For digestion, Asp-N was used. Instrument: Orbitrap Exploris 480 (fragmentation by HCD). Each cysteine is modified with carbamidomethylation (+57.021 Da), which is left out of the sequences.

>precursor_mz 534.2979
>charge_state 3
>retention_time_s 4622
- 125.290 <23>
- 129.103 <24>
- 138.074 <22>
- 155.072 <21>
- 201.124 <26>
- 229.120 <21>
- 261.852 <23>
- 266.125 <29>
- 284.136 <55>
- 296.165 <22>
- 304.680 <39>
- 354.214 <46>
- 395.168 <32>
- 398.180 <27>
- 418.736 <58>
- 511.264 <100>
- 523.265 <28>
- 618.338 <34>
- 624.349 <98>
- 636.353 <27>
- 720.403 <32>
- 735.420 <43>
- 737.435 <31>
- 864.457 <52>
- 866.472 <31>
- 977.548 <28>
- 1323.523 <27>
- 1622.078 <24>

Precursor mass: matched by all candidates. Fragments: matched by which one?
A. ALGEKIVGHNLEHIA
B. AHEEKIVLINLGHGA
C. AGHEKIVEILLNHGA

Candidate C. Matched ions (b and y): 0 for A, 1 for B and 13 for C.

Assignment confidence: very high, 99%
Peak labels:
y3	284.14
y4	398.18
y5	511.26
y6	624.35
y7	737.44
y8	866.47
b3	266.13
b4	395.17
b5	523.27
b6	636.35
b7	735.42
b8	864.46
b9	977.55
y7-17	720.40
b6-18	618.34
int VE-28	201.12
int VE	229.12